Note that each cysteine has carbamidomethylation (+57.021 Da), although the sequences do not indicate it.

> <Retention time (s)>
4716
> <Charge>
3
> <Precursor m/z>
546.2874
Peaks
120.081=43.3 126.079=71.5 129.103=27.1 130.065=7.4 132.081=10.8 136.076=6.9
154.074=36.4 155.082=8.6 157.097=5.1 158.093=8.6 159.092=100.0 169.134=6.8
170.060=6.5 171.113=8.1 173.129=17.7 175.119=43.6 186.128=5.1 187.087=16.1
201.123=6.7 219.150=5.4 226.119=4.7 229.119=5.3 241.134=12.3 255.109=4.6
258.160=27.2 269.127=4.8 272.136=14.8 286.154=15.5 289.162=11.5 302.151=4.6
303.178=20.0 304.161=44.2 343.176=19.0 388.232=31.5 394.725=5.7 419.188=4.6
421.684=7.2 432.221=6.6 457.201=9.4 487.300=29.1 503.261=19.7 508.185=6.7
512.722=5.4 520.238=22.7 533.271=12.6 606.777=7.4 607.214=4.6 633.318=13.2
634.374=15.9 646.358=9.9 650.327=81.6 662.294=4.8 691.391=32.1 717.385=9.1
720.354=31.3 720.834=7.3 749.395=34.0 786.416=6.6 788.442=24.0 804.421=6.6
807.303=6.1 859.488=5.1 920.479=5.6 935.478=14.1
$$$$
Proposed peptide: KFDAAIASISITDER [0.99]
Modifications: none
Formula: C71H117N19O25
Monoisotopic mass: 1635.8468 Da
Share of listed intensity explained: 27%
Bonds covered: 10 of 14
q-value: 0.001
Observed mass: 1635.840 Da
Peak annotations: 120.081 (F immonium) | 158.093 (y1-NH3) | 175.119 (y1) | 258.160 (b2-H2O) | 286.154 (y2-H2O) | 304.161 (y2) | 419.188 (y3) | 520.238 (y4) | 533.271 (b5) | 633.318 (y5) | 646.358 (b6) | 717.385 (b7) | 720.354 (y6) | 786.416 (b8-H2O) | 804.421 (b8) | 920.479 (y8)

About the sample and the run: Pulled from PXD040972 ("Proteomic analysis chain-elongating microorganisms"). Cell pellets lysed by bead beating in TEAB/NaDOC/B-PER, TCA precipitation, reduction, alkylation, trypsin digestion, HLB SPE; nanoLC C18 (EASY-nLC 1200) with Q Exactive Plus Orbitrap, DDA top 10, label-free quantification. Experimental condition: organism: Clostridium kluyveri-dominated enrichment culture; material: cell pellet; medium: mineral medium. Proteins were digested with trypsin. The fragments were produced by HCD.